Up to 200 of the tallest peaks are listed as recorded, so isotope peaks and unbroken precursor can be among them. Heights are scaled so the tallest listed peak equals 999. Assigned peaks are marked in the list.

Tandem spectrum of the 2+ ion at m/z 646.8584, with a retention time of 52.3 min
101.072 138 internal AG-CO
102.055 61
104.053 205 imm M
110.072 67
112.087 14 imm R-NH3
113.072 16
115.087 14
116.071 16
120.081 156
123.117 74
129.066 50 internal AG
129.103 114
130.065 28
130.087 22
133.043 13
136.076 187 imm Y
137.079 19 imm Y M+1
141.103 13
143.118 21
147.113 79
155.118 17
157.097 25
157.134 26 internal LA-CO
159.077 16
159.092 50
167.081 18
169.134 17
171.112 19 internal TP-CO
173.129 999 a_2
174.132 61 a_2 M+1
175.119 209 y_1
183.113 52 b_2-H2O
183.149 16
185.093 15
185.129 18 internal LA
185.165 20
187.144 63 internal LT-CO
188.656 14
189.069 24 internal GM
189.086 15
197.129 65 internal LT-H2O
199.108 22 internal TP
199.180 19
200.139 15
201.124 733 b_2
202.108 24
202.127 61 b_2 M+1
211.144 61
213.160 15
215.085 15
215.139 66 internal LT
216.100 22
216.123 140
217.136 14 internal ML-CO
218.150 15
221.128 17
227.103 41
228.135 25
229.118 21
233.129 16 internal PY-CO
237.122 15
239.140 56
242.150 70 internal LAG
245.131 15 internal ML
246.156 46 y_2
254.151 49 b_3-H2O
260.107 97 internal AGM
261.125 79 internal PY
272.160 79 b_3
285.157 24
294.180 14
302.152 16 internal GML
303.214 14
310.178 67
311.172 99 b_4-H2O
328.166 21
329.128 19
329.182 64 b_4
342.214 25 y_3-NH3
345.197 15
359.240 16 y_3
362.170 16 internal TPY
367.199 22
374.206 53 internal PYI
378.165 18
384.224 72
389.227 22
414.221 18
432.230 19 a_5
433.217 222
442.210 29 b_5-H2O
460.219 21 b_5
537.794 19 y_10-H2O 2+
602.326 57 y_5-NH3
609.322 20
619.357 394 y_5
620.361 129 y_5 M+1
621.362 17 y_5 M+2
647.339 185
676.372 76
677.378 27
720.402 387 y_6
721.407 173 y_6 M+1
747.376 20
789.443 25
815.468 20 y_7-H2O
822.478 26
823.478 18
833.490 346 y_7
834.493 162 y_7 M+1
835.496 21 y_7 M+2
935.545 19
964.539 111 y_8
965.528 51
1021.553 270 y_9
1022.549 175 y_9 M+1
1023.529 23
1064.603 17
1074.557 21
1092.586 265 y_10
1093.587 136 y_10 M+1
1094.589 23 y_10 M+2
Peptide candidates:
#1 SLAGMLTPYIAR (firm, 99%)
Modifications: none | Elemental formula: C58H97N15O16S | Precursor error: +5.0 ppm | From protein: DnaJ heat shock protein family (Hsp40) member C13 (Dnajc13, D4AFX7) | Protein's organism: Mus musculus | Measured neutral mass: 1291.702 Da

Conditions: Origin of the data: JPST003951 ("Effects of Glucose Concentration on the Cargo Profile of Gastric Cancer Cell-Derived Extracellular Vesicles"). The biological material was derived from Mus musculus. The study asks how glucose availability shapes the cargo of extracellular vesicles released by gastric cancer cells. GAN-KP mouse gastric cancer cells were cultured in normal glucose, high glucose or long-term high glucose (a model of chronic diabetes), and EVs from the conditioned media were profiled by proteomics and transcriptomics. Recorded for this sample: strain: GAN-KP gastric cancer cells; material: extracellular vesicles from conditioned medium. Digested with trypsin. Instrument | Q Exactive.